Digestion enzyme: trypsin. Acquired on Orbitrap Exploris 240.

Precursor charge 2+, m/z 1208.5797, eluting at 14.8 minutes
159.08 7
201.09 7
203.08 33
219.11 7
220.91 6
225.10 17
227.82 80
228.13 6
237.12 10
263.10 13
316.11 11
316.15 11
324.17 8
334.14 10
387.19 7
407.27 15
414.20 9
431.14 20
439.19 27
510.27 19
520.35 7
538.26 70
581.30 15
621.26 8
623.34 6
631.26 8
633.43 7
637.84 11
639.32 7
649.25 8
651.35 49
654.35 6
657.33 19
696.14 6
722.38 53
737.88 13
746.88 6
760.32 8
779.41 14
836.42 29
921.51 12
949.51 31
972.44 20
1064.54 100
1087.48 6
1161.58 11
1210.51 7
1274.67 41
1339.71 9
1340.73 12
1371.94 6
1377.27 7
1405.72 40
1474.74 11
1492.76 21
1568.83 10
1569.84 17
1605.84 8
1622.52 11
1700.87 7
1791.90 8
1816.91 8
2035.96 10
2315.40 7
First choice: TGENSLDMTQFDELSDLLFIK 90%
Elemental formula: C106H166N24O38S; Precursor mass error: -2.8 ppm; Explained intensity: 7%; Backbone bonds with an ion: 6 of 20
Fragment annotation: 407.27 -> y3+ +FIK, 520.35 -> y4+ +L, 633.43 -> y5+ +L, 1339.71 -> y11+, 1568.83 -> y13+ +TQ, 159.08 -> b2+ +TG, 1569.84 -> y13+ M+1